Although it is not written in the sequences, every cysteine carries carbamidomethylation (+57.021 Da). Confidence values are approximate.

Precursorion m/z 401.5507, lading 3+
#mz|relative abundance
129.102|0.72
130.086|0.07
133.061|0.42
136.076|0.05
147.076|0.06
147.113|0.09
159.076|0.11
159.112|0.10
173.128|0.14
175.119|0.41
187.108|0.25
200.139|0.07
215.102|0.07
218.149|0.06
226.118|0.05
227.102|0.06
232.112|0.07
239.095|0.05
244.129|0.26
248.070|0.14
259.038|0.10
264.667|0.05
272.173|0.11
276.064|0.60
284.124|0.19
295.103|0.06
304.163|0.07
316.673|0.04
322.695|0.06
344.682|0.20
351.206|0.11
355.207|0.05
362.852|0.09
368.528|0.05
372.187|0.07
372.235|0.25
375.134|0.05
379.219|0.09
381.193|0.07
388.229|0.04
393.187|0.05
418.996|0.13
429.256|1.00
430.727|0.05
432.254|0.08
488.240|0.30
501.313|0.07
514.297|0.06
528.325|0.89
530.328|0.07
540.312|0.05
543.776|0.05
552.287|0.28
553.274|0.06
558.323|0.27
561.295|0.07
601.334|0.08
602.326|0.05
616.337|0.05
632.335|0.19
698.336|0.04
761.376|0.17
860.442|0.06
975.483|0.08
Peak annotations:
  175.119 y1
  488.240 y8++
  552.287 y9++
  632.335 y5
  761.376 y6
  432.254 y3
  975.483 y8
  561.295 y4
  381.193 y6++
  372.187 y6-H2O++
  304.163 y2
  860.442 y7
  368.528 y9+++
  543.776 y9-NH3++
  430.727 y7++
  316.673 y5++
Proposed peptides:
#1 VKDVEAEKER, 99%
Mods: none
Theoretical neutral mass: 1201.6303 Da
Share of listed intensity explained: 21%
Bonds covered: 9 of 9
Measured neutral mass: 1201.630 Da
Residues whose order the peaks leave open: none

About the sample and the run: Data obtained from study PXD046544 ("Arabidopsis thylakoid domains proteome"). Organism(s): Arabidopsis thaliana. The sample: strain: Col-0; genotype: wild type; material: thylakoid stroma lamellae fraction. The proteins underwent trypsin digestion. Peptides were fragmented with HCD and the spectra were recorded on Q Exactive.